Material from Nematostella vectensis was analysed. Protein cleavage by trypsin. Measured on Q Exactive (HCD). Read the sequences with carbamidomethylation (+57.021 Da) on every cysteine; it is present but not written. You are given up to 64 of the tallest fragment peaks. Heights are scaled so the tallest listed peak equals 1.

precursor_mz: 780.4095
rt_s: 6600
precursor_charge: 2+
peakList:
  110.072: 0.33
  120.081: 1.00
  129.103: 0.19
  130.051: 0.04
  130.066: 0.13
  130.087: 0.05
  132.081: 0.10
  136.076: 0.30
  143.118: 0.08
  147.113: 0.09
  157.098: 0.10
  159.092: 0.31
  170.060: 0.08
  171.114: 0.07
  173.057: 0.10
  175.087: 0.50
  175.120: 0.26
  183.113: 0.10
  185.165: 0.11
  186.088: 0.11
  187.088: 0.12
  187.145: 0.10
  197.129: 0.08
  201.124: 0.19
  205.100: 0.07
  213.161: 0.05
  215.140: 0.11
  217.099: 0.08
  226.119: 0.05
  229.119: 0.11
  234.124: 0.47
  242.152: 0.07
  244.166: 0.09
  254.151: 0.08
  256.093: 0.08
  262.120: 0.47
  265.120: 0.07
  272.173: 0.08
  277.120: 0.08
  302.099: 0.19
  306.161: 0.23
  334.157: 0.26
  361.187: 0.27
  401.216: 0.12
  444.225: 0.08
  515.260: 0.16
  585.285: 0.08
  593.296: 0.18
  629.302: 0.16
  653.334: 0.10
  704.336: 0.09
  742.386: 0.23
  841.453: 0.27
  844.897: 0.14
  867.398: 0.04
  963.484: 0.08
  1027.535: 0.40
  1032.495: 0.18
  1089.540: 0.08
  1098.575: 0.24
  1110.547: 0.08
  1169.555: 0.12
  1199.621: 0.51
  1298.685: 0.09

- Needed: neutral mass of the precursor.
  It comes to 1558.804 Da, via (m/z − 1.00728) × 2.

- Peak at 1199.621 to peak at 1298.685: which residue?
  Between the peaks lies a gap of 99.064, matching valine (V), for which the residue mass is 99.068.

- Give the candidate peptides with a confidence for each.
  {"NFVTAWVINNPER": "99%"}

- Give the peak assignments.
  [(120.081, "immonium F"), (159.092, "immonium W"), (175.120, "y(1)"), (183.113, "VT-H2O internal"), (185.165, "VI-CO internal"), (201.124, "VT internal"), (213.161, "VI internal"), (234.124, "a(2)"), (262.120, "b(2)"), (361.187, "b(3)"), (401.216, "y(3)"), (444.225, "b(4)-H2O"), (515.260, "y(4)"), (629.302, "y(5)"), (742.386, "y(6)"), (841.453, "y(7)"), (1027.535, "y(8)"), (1098.575, "y(9)"), (1199.621, "y(10)"), (1298.685, "y(11)")]

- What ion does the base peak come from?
  Ion: immonium F. m/z: 120.081. Corresponds to the immonium ion of phenylalanine.

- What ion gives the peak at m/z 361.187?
  You are looking at b(3) at m/z 361.187, which corresponds to the first 3 residues (NFV), charge 1+.

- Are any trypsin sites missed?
  Count: 0.

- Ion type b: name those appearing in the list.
  b2 and b3.